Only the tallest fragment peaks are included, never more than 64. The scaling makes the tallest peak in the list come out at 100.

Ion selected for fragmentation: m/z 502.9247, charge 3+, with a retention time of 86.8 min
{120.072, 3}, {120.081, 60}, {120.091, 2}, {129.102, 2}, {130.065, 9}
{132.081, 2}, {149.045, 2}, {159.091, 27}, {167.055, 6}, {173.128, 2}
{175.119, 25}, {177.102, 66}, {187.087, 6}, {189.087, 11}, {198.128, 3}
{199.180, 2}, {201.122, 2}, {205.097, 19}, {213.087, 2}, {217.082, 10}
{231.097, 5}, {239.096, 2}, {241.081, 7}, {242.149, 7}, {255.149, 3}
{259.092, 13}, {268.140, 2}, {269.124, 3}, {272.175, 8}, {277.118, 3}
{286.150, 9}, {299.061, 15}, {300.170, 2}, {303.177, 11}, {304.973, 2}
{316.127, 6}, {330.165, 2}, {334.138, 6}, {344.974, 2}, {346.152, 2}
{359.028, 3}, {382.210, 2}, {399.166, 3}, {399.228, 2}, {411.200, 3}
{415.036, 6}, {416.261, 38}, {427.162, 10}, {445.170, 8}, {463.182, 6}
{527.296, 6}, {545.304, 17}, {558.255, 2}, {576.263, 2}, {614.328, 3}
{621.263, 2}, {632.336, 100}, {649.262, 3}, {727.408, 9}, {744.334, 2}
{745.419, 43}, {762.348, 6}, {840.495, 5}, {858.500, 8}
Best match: GFEEWLLSELQR
Chance of being right: 99%
Lower-ranked matches: none in contention
Formula: C69H103N17O21
Calculated mass: 1505.7514 Da
Intensity explained: 86%
Taxon: Dreissena polymorpha
Measured neutral mass: 1505.752 Da
Ion assignments: 120.081 (immonium F), 159.091 (immonium W), 173.128 (internal-LS-CO), 175.119 (y1), 177.102 (a2), 187.087 (b2-H2O), 189.087 (internal-SE-CO), 201.122 (internal-LS), 205.097 (b2), 217.082 (internal-SE), 231.097 (internal-EE-CO), 241.081 (internal-EE-H2O), 242.149 (internal-LQ), 259.092 (internal-EE), 272.175 (internal-WL-CO), 277.118 (internal-FE), 286.150 (y2-NH3), 300.170 (internal-WL), 303.177 (y2), 316.127 (b3-H2O), 330.165 (internal-LSE), 334.138 (b3), 416.261 (y3), 445.170 (b4-H2O), 463.182 (b4), 527.296 (y4-H2O), 545.304 (y4), 558.255 (internal-EEWL), 614.328 (y5-H2O), 621.263 (a5), 632.336 (y5), 649.262 (b5), 727.408 (y6-H2O), 744.334 (b6-H2O), 745.419 (y6), 762.348 (b6), 840.495 (y7-H2O), 858.500 (y7)

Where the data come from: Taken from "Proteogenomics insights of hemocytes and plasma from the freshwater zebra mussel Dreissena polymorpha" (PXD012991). Sample origin: Dreissena polymorpha. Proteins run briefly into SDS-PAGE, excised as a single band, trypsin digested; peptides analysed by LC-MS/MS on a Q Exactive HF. Protein digestion was performed with trypsin.